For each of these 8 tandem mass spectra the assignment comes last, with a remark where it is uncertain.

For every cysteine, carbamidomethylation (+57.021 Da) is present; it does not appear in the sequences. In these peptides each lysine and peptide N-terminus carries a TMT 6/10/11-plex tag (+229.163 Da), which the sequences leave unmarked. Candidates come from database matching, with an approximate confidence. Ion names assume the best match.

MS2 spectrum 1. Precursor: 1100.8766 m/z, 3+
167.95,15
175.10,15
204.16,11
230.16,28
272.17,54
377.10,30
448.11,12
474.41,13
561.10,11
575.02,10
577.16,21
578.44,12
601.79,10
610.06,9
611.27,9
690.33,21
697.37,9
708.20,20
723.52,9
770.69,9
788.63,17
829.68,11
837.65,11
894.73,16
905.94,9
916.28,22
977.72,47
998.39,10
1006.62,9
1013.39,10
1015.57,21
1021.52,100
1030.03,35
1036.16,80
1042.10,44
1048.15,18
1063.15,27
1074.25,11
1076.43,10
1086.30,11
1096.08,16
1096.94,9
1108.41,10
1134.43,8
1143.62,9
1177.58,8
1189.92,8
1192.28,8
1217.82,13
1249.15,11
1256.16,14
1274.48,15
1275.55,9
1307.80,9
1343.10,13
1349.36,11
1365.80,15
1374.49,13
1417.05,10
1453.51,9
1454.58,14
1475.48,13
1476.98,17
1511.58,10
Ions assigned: 175.10: y1; 272.17: y2; 377.10: b1; 448.11: b2; 577.16: b3; 611.27: y5; 690.33: b4; 723.52: b10++; 837.65: b12++; 916.28: b6
Top candidate: FAELPEFRPEEVLPS(+79.97)PTLQSLATS(+79.97)PR (prob. 55%); alternatively FAELPEFRPEEVLPSPTLQS(+79.97)LATS(+79.97)PR (prob. 15%); alternatively FAELPEFRPEEVLPSPT(+79.97)LQSLATS(+79.97)PR (prob. 10%); alternatively FAELPEFRPEEVLPSPTLQSLAT(+79.97)S(+79.97)PR (prob. 5%)

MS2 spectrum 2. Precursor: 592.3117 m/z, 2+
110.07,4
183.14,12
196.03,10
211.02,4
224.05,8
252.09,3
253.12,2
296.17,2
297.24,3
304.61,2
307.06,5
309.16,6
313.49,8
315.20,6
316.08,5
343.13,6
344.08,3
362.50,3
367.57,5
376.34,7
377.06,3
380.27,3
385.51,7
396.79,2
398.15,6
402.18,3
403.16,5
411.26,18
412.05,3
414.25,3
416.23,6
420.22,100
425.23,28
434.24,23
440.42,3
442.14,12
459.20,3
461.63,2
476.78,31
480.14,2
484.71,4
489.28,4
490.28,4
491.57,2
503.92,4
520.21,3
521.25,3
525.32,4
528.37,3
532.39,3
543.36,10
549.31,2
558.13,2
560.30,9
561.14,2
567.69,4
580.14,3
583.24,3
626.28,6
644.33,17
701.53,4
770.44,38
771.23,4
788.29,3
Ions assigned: 315.20: a1; 316.08: y3; 343.13: b1; 414.25: a2; 425.23: b2-NH3; 442.14: y5-H3PO4; 525.32: b3-H2O; 626.28: b4-H2O; 644.33: b4; 770.44: b6-H3PO4
Top candidate: LVTTGS(+79.97)PIS (prob. 90%); alternatively LVTTGSPIS(+79.97) (prob. 5%)

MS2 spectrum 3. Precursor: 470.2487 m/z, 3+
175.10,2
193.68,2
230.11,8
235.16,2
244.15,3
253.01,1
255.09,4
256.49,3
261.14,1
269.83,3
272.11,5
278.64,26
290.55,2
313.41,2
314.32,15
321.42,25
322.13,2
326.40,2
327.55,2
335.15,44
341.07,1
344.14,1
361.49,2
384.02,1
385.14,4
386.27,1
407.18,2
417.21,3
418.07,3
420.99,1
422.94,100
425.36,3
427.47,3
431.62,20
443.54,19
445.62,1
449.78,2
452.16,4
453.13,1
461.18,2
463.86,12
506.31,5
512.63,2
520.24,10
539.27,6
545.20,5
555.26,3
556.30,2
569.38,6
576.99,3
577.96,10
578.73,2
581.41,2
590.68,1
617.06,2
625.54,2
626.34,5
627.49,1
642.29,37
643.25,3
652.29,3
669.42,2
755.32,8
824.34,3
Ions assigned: 255.09: y2-NH3; 272.11: y2; 278.64: b3-H3PO4++; 321.42: y5++; 327.55: b3++; 335.15: b4-H3PO4++; 385.14: y3; 463.86: b6-H3PO4++; 520.24: b7-H3PO4++; 545.20: y4; 626.34: a3; 642.29: y5; 643.25: y5 13C; 669.42: b4-H3PO4; 755.32: y6; 824.34: y7-H3PO4
Top candidate: RTS(+79.97)LPCIPR (prob. 80%); alternatively RT(+79.97)SLPCIPR (prob. 20%)

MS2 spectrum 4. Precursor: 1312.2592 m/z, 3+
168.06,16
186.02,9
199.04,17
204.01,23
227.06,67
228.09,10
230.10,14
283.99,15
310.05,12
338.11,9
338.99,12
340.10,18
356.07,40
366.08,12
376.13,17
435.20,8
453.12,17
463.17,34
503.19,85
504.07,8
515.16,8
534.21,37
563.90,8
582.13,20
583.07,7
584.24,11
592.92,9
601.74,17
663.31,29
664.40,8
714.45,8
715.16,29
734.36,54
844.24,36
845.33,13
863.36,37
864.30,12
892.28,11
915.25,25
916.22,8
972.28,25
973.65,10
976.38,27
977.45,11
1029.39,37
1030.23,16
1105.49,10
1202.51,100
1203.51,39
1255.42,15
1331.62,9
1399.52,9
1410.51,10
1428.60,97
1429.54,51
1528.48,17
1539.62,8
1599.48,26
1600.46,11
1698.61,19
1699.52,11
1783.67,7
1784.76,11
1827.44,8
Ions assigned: 376.13: y1; 463.17: y2; 503.19: b3; 504.07: b3 13C; 515.16: b9++; 534.21: y3; 582.13: b4-H2O; 583.07: b4-H2O 13C; 601.74: y9++; 663.31: y4; 664.40: y4 13C; 715.16: b5; 734.36: y5; 844.24: b6; 863.36: y6; 864.30: y6 13C; 892.28: y14++; 915.25: b7; 916.22: b7 13C; 972.28: b8; 976.38: y7; 977.45: y7 13C; 1029.39: b9; 1030.23: b9 13C; 1105.49: y8; 1202.51: y9; 1203.51: y9 13C; 1255.42: b11; 1331.62: y10; 1399.52: b13; 1410.51: y11-H2O; 1428.60: y11; 1429.54: y11 13C; 1528.48: b14; 1539.62: y12-H2O; 1599.48: b15; 1600.46: b15 13C; 1698.61: b16; 1699.52: b16 13C; 1783.67: y14
Top candidate: ASDPDEAGGPEGSEAVQSGT(+79.97)PEEPEPELEAEASK (prob. 60%); alternatively ASDPDEAGGPEGSEAVQS(+79.97)GTPEEPEPELEAEASK (prob. 35%)

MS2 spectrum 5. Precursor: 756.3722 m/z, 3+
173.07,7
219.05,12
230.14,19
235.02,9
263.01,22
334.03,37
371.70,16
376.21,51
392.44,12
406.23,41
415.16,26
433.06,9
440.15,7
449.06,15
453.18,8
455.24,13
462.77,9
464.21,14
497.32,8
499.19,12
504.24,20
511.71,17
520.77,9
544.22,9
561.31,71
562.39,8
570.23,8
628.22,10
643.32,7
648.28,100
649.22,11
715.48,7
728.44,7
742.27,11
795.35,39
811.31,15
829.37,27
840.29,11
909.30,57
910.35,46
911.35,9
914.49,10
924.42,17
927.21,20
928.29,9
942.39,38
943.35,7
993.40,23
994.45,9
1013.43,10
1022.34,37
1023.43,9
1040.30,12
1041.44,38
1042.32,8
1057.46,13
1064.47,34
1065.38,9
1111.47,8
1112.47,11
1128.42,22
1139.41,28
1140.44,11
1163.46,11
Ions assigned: 376.21: y1; 499.19: b3-H3PO4; 504.24: y2; 544.22: y3-NH3; 561.31: y3; 562.39: y3 13C; 570.23: b8++; 628.22: b4-H3PO4; 648.28: y4; 649.22: y4 13C; 742.27: b5-H3PO4; 795.35: y5; 829.37: b6-H3PO4; 840.29: b5; 909.30: b6-H2O; 910.35: y6; 911.35: y6 13C; 927.21: b6; 928.29: b6 13C; 942.39: b7-H3PO4; 943.35: b7-H3PO4 13C; 1022.34: b7-H2O; 1023.43: b7-H2O 13C; 1040.30: b7; 1041.44: b8-H3PO4; 1042.32: b8-H3PO4 13C; 1057.46: y7; 1112.47: b9-H3PO4; 1128.42: y8; 1139.41: b8; 1140.44: b8 13C
Top candidate: SIS(+79.97)ENSLVAM(+15.99)DFSGQK (prob. 60%); alternatively S(+79.97)ISENSLVAM(+15.99)DFSGQK (prob. 40%)

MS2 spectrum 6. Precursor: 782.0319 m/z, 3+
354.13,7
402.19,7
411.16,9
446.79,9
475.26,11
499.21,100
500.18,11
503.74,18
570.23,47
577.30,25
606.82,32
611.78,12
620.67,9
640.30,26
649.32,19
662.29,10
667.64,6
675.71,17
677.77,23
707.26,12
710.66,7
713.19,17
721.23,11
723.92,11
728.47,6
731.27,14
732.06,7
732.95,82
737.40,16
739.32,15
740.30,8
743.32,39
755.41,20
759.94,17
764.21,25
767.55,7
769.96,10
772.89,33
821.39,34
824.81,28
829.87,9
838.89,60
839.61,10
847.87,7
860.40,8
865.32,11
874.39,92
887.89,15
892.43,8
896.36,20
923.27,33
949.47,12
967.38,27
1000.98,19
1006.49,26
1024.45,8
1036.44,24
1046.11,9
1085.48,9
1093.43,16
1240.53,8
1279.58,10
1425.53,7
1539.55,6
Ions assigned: 354.13: y7++; 402.19: y4; 411.16: y9++; 446.79: y10++; 475.26: y11++; 499.21: y5; 500.18: y5 13C; 503.74: y12++; 570.23: y6; 577.30: y13++; 611.78: y14-H3PO4++; 620.67: b11-H3PO4++; 640.30: y15-H3PO4++; 649.32: b12-H3PO4++; 662.29: b5; 675.71: y16-H3PO4++; 677.77: b13-H3PO4++; 707.26: y7; 713.19: b14-H3PO4++; 731.27: b6-H2O; 764.21: y8; 821.39: y9; 838.89: b17-H3PO4++; 874.39: y10-H2O or b18-H3PO4++; 887.89: b17++; 892.43: y10; 896.36: b7; 923.27: b18++; 949.47: y11 or b8-H2O; 967.38: b8; 1006.49: y12 or b9-H2O; 1024.45: b9; 1036.44: b22-H3PO4++; 1085.48: b22++; 1093.43: b10-H3PO4; 1240.53: b11-H3PO4; 1279.58: y15-H3PO4; 1425.53: b14-H3PO4; 1539.55: b16-H3PO4
Top candidate: GNFGGSFAGS(+79.97)FGGAGGHAPGVAR (prob. 99%)

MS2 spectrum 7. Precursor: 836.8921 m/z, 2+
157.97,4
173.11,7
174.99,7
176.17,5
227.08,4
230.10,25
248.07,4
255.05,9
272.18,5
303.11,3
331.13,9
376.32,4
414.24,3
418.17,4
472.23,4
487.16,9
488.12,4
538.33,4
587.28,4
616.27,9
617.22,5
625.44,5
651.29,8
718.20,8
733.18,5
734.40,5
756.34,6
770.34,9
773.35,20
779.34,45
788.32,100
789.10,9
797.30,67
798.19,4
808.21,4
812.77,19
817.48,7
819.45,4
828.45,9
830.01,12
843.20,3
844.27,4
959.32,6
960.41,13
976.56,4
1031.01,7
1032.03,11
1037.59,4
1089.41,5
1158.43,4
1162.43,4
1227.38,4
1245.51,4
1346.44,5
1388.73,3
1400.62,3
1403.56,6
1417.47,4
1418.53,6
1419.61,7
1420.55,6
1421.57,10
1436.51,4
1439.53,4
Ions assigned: 174.99: y1; 255.05: y2-NH3; 272.18: y2; 303.11: a1; 331.13: b1; 418.17: b2; 472.23: y4; 487.16: b3-H3PO4; 488.12: b3-H3PO4 13C; 616.27: b4-H3PO4; 617.22: b4-H3PO4 13C; 788.32: prec-H3PO4++; 1400.62: b11-H3PO4
Top candidate: TSS(+79.97)EPEFNSLPR (prob. 95%)

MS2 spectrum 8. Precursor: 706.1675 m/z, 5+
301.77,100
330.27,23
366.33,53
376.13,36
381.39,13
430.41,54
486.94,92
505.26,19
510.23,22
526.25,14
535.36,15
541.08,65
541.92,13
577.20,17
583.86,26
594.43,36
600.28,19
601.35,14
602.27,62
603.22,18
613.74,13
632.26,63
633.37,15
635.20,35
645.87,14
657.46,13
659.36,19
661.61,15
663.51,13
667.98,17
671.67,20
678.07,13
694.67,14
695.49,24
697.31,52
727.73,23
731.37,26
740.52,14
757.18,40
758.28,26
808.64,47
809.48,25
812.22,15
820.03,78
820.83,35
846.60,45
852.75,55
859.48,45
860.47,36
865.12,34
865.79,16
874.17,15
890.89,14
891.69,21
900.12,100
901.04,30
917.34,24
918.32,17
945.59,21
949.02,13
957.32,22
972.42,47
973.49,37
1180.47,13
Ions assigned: 301.77: y3++; 330.27: y4++; 376.13: y1; 486.94: y7++ or b7++; 505.26: y2; 535.36: y8++ or b8++; 602.27: y3; 603.22: y3 13C; 632.26: b4; 633.37: b4 13C; 659.36: y4; 731.37: b5; 859.48: b6; 865.12: b14++; 900.12: y14++; 972.42: y7; 973.49: y7 13C; 1180.47: y20-H3PO4++ or b20-H3PO4++
Top candidate: FLAAVQLPDGFNLLCPT(+79.97)PPPPPDTGPEK (prob. 98%)

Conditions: The sample analysed here came from Homo sapiens. The instrument was Orbitrap Fusion. The fragment scans are low resolution (about ±0.5 m/z).